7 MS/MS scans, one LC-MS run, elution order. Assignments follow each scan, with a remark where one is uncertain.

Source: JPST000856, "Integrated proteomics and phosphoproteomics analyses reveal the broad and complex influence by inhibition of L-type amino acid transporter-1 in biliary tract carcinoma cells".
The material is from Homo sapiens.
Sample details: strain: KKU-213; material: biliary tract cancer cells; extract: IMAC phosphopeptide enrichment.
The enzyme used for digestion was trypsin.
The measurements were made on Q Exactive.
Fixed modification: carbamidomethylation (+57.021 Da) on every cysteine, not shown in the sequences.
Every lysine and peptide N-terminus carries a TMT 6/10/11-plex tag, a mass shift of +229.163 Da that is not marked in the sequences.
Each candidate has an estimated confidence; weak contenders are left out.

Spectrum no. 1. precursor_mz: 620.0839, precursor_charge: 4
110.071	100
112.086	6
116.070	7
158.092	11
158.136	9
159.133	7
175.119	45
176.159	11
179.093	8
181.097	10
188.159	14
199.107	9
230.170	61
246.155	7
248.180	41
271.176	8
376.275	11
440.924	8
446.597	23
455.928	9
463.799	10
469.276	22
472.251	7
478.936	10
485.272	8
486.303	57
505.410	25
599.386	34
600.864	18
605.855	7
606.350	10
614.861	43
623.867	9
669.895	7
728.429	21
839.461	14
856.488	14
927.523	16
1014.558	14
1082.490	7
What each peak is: 175.119 = y_1 +R | 486.303 = y_4 +PTI | 599.386 = y_5 +L | 728.429 = y_6 +E | 856.488 = y_7 +Q | 927.523 = y_8 +A | 1014.558 = y_9 +S | 158.092 = y_1-NH3 | 271.176 = y_2-NH3 | 469.276 = y_4-NH3 | 839.461 = y_7-NH3 | 463.799 = b_4-H3PO4 2+ | 614.861 = b_8-H3PO4 2+ | 181.097 = PT-H2O internal | 199.107 = PT internal | 110.071 = imm H | 112.086 = imm R-NH3 | 230.170 = cleaved tag
Candidates:
* RKNS(ph)TGSGHSAQELPTIR	fairly confident
* RKNSTGS(ph)GHSAQELPTIR	doubtful
* RKNST(ph)GSGHSAQELPTIR	doubtful
Calculated mass: 2476.2953 Da | From protein: Unconventional prefoldin RPB5 interactor 1 (URI1, O94763)

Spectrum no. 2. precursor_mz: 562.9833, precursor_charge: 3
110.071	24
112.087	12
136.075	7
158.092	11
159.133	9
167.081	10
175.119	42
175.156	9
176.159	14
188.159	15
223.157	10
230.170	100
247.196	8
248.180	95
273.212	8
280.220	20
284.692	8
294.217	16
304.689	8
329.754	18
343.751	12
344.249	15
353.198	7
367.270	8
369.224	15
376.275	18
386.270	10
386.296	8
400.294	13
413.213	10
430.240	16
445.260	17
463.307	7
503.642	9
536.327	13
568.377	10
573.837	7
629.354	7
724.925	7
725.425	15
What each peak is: 175.119 = y_1 +R | 430.240 = y_4 +PSA | 294.217 = b_1 2+ +K | 343.751 = b_2 2+ +V | 400.294 = b_3 2+ +I | 629.354 = b_6 2+ +Y(ph)SQ | 158.092 = y_1-NH3 | 413.213 = y_4-NH3 | 112.087 = imm R-NH3 | 136.075 = imm Y | 230.170 = cleaved tag
Candidates:
* KVIY(ph)SQPSAR	fairly confident
* KVIYS(ph)QPSAR	doubtful
Calculated mass: 1685.9272 Da | From protein: Junctional adhesion molecule A (F11R, Q9Y624)

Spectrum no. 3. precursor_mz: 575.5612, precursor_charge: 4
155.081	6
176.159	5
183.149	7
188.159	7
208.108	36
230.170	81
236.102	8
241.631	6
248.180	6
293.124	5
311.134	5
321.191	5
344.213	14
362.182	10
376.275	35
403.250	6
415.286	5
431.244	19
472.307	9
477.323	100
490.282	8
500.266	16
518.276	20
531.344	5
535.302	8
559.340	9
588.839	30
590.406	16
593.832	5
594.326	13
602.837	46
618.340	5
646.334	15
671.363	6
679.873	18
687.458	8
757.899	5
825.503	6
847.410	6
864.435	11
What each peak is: 376.275 = y_1 +K | 477.323 = y_2 +T | 590.406 = y_3 +I | 687.458 = y_4 +P | 344.213 = b_1 +N | 431.244 = b_2 +S | 518.276 = b_3 +S | 646.334 = b_4 +Q | 847.410 = b_7 +SGG | 602.837 = b_8 2+ +K | 679.873 = b_10 2+ +PG | 500.266 = b_3-H2O | 593.832 = b_8-H2O 2+ | 594.326 = b_8-NH3 2+ | 671.363 = b_10-NH3 2+ | 757.899 = b_12-H3PO4 2+ | 403.250 = a_2 | 490.282 = a_3 | 618.340 = a_4 | 155.081 = PG internal | 415.286 = GK internal | 472.307 = GGK internal | 559.340 = SGGK internal | 230.170 = cleaved tag
Candidates:
* NSSQSGGKPGSS(ph)PITK	fairly confident
* NSSQSGGKPGS(ph)SPITK	doubtful
Calculated mass: 2298.2189 Da | From protein: Mediator of RNA polymerase II transcription subunit 1 (MED1, Q15648)

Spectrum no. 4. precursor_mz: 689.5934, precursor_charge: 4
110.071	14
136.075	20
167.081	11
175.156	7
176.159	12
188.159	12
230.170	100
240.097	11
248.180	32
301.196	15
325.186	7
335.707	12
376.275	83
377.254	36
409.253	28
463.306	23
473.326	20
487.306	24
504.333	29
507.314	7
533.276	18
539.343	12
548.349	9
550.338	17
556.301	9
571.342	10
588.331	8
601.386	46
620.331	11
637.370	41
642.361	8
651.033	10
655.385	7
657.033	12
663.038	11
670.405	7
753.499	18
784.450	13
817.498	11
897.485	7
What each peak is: 376.275 = y_1 +K | 504.333 = y_2 +Q | 601.386 = y_3 +P | 301.196 = y_3 2+ | 556.301 = b_5 2+ | 620.331 = b_6 2+ +Q | 487.306 = y_2-NH3 | 670.405 = y_4-H3PO4 | 335.707 = y_4-H3PO4 2+ | 784.450 = y_5-H3PO4 | 817.498 = b_3-H3PO4 | 409.253 = b_3-H3PO4 2+ | 507.314 = b_5-H3PO4 2+ | 571.342 = b_6-H3PO4 2+ | 325.186 = PVQ internal | 136.075 = imm Y | 230.170 = cleaved tag
Candidates:
* M(ox)KT(ph)PVQYSQQQNS(ph)PQK	confident
Calculated mass: 2754.3422 Da | From protein: Proliferation marker protein Ki-67 (MKI67, P46013)

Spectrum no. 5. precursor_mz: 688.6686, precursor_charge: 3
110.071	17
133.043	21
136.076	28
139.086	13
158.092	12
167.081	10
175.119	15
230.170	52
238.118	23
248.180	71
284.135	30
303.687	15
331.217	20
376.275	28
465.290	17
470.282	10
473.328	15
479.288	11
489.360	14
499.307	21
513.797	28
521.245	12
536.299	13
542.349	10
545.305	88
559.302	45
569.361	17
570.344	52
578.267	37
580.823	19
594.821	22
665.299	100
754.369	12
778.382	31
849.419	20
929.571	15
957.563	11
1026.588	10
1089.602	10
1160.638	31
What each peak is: 175.119 = y_1 +R | 957.563 = b_8 | 479.288 = b_8 2+ | 559.302 = b_9 2+ +C | 594.821 = b_10 2+ +A | 158.092 = y_1-NH3 | 521.245 = y_5-H3PO4 | 578.267 = y_6-H3PO4 | 665.299 = y_7-H3PO4 | 778.382 = y_8-H3PO4 | 849.419 = y_9-H3PO4 | 569.361 = b_3-NH3 | 470.282 = b_8-H2O 2+ | 929.571 = a_8 | 133.043 = imm C(cam) | 136.076 = imm Y | 230.170 = cleaved tag
Candidates:
* RISIGGGSCAISGGYGS(ph)R	fairly confident
Calculated mass: 2062.9822 Da

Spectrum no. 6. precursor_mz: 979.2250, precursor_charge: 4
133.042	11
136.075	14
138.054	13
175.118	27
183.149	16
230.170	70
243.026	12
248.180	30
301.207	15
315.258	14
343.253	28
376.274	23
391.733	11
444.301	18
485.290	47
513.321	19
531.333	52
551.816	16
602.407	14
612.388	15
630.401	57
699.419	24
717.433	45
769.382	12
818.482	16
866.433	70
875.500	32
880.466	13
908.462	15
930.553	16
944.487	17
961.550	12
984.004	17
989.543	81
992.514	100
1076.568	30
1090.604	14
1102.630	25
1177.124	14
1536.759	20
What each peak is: 175.118 = y_1 +R | 769.382 = y_6 | 866.433 = y_7 +P | 1076.568 = y_9 +PI | 1536.759 = y_13 | 992.514 = y_17 2+ | 343.253 = b_1 +I | 444.301 = b_2 +T | 531.333 = b_3 +S | 630.401 = b_4 +V | 717.433 = b_5 +S | 818.482 = b_6 +T | 875.500 = b_7 +G | 989.543 = b_8 +N | 1102.630 = b_9 +L | 984.004 = y_17-NH3 2+ | 513.321 = b_3-H2O | 612.388 = b_4-H2O | 699.419 = b_5-H2O | 315.258 = a_1 | 602.407 = a_4 | 961.550 = a_8 | 133.042 = imm C(cam) | 136.075 = imm Y | 230.170 = cleaved tag
Candidates:
* ITSVSTGNLCTEEQT(ph)PPPRPEAYPIPTQTYTR	leaning
* ITSVSTGNLCT(ph)EEQTPPPRPEAYPIPTQTYTR	doubtful
From protein: Afadin (AFDN, P55196)

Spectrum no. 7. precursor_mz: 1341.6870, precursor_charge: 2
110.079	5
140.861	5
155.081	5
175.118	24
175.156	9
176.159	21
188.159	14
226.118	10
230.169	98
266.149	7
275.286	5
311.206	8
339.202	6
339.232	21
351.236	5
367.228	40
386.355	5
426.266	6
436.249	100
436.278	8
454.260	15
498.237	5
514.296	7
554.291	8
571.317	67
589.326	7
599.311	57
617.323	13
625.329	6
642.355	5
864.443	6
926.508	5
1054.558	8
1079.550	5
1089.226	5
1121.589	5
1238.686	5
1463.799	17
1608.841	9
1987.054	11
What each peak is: 175.118 = y_1 +R | 514.296 = y_4 +PLE | 571.317 = y_5 +G | 642.355 = y_6 +A | 926.508 = y_10 | 1054.558 = y_12 +GA | 1238.686 = y_14 +LA | 1463.799 = y_17 +PGA | 367.228 = b_1 +H | 454.260 = b_2 +S | 617.323 = b_3 +Y | 554.291 = y_5-NH3 | 625.329 = y_6-NH3 | 436.249 = b_2-H2O | 599.311 = b_3-H2O | 1121.589 = b_9-H3PO4 | 339.232 = a_1 | 426.266 = a_2 | 589.326 = a_3 | 155.081 = PG internal | 226.118 = PGA internal | 266.149 = PPA internal | 339.202 = PALG internal | 230.169 = cleaved tag
Candidates:
* HSYPPALGS(ph)PGALAGAGVGAAGPLER	fairly confident
Calculated mass: 2681.3530 Da | From protein: LIM domain-containing protein ajuba (AJUBA, Q96IF1)